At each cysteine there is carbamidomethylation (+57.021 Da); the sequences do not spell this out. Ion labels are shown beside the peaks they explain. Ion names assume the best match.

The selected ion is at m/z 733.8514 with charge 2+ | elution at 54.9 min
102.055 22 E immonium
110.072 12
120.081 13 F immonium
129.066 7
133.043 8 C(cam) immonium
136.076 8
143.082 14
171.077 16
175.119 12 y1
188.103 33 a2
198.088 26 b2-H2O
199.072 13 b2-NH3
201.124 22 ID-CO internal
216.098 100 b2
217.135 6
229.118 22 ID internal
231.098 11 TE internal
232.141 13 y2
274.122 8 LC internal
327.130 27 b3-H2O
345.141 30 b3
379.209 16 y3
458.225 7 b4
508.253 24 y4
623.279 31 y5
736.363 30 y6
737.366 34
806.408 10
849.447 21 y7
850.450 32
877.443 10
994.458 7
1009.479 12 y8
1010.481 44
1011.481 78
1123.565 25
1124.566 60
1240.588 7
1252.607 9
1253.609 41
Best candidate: NTELCLIDEFGR, probability 0.99
Mods: only the fixed ones | Monoisotopic mass: 1465.6871 Da | Mass error: +0.8 ppm | Backbone bonds with an ion: 10 of 11 | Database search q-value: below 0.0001 | From protein: DNA-directed RNA polymerase subunit beta' (rpoC, Q7N9A3) | Taxon: Photorhabdus laumondii | Measured neutral mass: 1465.688 Da

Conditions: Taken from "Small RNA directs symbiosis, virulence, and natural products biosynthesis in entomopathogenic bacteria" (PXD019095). Sample organism: Photorhabdus laumondii. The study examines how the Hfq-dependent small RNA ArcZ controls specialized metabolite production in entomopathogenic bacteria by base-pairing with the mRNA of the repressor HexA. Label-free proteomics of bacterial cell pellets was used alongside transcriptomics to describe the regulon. Digestion protease: trypsin. Acquisition was done on Q Exactive.